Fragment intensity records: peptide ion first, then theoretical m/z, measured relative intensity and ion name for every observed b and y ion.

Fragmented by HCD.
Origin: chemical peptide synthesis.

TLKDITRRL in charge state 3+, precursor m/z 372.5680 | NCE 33
132.102, 40 y1; 215.139, 55 b2;
273.180, 18 y4^2+; 288.203, 4 y2;
329.722, 39 y5^2+; 387.235, 33 y6^2+;
451.283, 100 y7^2+; 507.825, 30 y8^2+;
658.436, 2 y5

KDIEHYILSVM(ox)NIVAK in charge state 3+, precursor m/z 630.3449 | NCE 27
147.113, 20 y1; 159.113, 5 y3^2+;
218.150, 23 y2; 244.129, 5 b2;
312.161, 8 b5^2+; 317.218, 12 y3;
346.194, 5 y6^2+; 357.213, 4 b3;
393.693, 58 b6^2+; 395.728, 12 y7^2+;
430.302, 3 y4; 439.244, 13 y8^2+;
450.235, 82 b7^2+; 486.256, 4 b4;
495.786, 11 y9^2+; 506.777, 61 b8^2+;
544.345, 9 y5; 550.293, 21 b9^2+;
552.328, 4 y10^2+; 599.827, 11 b10^2+;
623.315, 52 b5; 633.860, 3 y11^2+;
673.345, 7 b11^2+; 691.381, 43 y6;
702.389, 8 y12^2+; 730.366, 16 b12^2+;
766.911, 3 y13^2+; 786.378, 50 b6;
786.908, 12 b13^2+; 790.449, 26 y7;
823.453, 5 y14^2+; 836.442, 8 b14^2+;
871.961, 5 b15^2+; 877.481, 100 y8;
880.966, 25 y15^2+; 899.462, 29 b7;
990.565, 69 y9; 1012.546, 11 b8;
1099.578, 5 b9; 1103.649, 15 y10;
1266.713, 4 y11

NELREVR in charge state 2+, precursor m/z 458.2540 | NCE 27
175.119, 27 y1; 244.093, 12 b2;
274.187, 100 y2; 321.664, 1 b5^2+;
336.711, 82 y5^2+; 357.177, 2 b3;
401.233, 2 y6^2+; 403.230, 5 y3;
513.278, 5 b4; 642.321, 79 b5;
741.389, 18 b6; 801.458, 1 y6

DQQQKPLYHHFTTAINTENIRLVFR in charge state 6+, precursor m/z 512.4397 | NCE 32
175.119, 34 y1; 244.093, 24 b2;
322.187, 14 y2; 345.724, 7 y5^2+;
372.151, 10 b3; 402.266, 11 y6^2+;
421.256, 7 y3; 459.288, 82 y7^2+;
500.210, 8 b4; 508.585, 3 b12^3+;
523.809, 52 y8^2+; 534.340, 7 y4;
542.267, 4 b13^3+; 574.333, 79 y9^2+;
631.354, 100 y10^2+; 638.315, 15 b10^2+;
711.849, 8 b11^2+; 762.373, 6 b12^2+;
812.897, 8 b13^2+; 848.416, 11 b14^2+

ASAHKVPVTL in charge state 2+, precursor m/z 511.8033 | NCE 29
132.102, 16 y1; 159.076, 6 b2;
230.114, 1 b3; 233.150, 100 y2;
297.672, 2 b6^2+; 346.198, 24 b7^2+;
367.172, 14 b4; 395.732, 39 b8^2+;
397.250, 19 y7^2+; 429.271, 23 y4;
432.769, 30 y8^2+; 446.256, 49 b9^2+;
476.285, 14 y9^2+; 495.267, 18 b5;
528.339, 4 y5; 594.336, 53 b6;
656.434, 9 y6; 691.389, 6 b7;
790.457, 37 b8; 793.493, 7 y7;
864.530, 2 y8; 891.505, 5 b9;
951.562, 1 y9

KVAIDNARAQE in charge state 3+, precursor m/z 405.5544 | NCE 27
148.060, 100 y1; 228.171, 13 b2;
299.208, 43 b3; 412.292, 34 b4;
434.754, 22 b8^2+; 470.272, 29 b9^2+;
503.257, 40 y4; 527.319, 38 b5;
534.301, 31 b10^2+; 574.294, 13 y5;
641.362, 16 b6; 803.364, 10 y7

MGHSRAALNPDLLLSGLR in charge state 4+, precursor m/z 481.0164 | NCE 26
175.119, 5 y1; 216.632, 2 y4^2+;
273.174, 7 y5^2+; 329.716, 1 y6^2+;
345.224, 12 y3; 384.186, 4 b11^3+;
412.713, 4 b8^2+; 421.880, 2 b12^3+;
432.257, 64 y4; 469.735, 30 b9^2+;
545.341, 61 y5; 575.775, 100 b11^2+;
632.317, 75 b12^2+; 658.425, 17 y6;
688.859, 22 b13^2+; 771.509, 4 y7;
824.420, 4 b8; 938.463, 10 b9;
1150.542, 3 b11; 1263.626, 2 b12

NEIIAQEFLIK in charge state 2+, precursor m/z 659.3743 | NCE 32
147.113, 9 y1; 244.093, 100 b2;
260.197, 7 y2; 357.177, 64 b3;
373.281, 8 y3; 470.261, 4 b4;
481.289, 1 y8^2+; 520.349, 12 y4;
541.298, 1 b5; 649.392, 8 y5;
777.451, 13 y6; 848.488, 57 y7;
945.468, 1 b8; 961.572, 52 y8;
1074.656, 21 y9; 1203.698, 1 y10

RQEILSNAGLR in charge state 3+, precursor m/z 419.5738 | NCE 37
143.087, 1 b2^2+; 175.119, 21 y1;
207.608, 1 b3^2+; 208.634, 1 y4^2+;
264.150, 1 b4^2+; 285.167, 16 b2;
288.203, 4 y2; 345.224, 21 y3;
364.208, 1 b6^2+; 414.210, 100 b3;
416.262, 22 y4; 527.294, 43 b4;
530.305, 16 y5; 617.337, 30 y6;
640.378, 9 b5; 727.410, 2 b6;
730.421, 5 y7; 841.453, 2 b7

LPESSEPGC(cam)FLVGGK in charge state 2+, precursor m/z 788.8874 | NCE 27
147.113, 3 y1; 204.134, 5 y2;
211.144, 12 b2; 261.156, 30 y3;
340.187, 13 b3; 360.224, 13 y4;
427.219, 8 b4; 467.744, 3 y9^2+;
473.308, 5 y5; 514.251, 4 b5;
620.377, 5 y6; 643.293, 26 b6;
683.819, 2 y13^2+; 732.345, 95 y14^2+;
740.346, 1 b7; 837.429, 5 y8;
934.482, 100 y9; 957.398, 2 b9;
1063.524, 12 y10; 1104.467, 6 b10;
1150.556, 15 y11; 1217.551, 5 b11;
1237.588, 24 y12; 1316.619, 6 b12;
1366.631, 19 y13; 1430.662, 1 b14;
1463.683, 3 y14

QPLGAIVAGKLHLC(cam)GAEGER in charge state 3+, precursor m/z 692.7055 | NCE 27
175.119, 16 y1; 226.119, 9 b2;
514.733, 15 y9^2+; 618.284, 13 y6;
663.833, 34 y12^2+; 699.351, 64 y13^2+;
748.886, 100 y14^2+; 778.315, 21 y7;
805.428, 78 y15^2+; 840.946, 25 y16^2+;
858.467, 21 b17^2+; 869.457, 52 y17^2+;
891.399, 27 y8; 925.999, 36 y18^2+;
1028.458, 30 y9; 1141.542, 8 y10

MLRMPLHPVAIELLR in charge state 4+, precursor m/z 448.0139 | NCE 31
175.119, 28 y1; 201.147, 3 y3^2+;
288.203, 34 y2; 401.287, 51 y3;
440.238, 37 b7^2+; 488.765, 10 b8^2+;
530.330, 41 y4; 532.273, 1 b4;
538.299, 43 b9^2+; 573.817, 100 b10^2+;
630.359, 15 b11^2+; 643.414, 4 y5;
694.881, 9 b12^2+; 714.451, 3 y6;
742.410, 9 b6; 879.469, 27 b7

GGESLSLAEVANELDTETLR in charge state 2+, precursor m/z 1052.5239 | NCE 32
175.119, 23 y1; 244.093, 17 b3;
331.125, 14 b4; 389.251, 25 y3;
518.293, 15 y4; 619.341, 52 y5;
734.368, 24 y6; 847.452, 24 y7;
976.495, 24 y8; 1090.537, 43 y9;
1161.575, 100 y10; 1260.643, 52 y11;
1389.686, 68 y12; 1460.723, 85 y13;
1573.807, 16 y14; 1660.839, 33 y15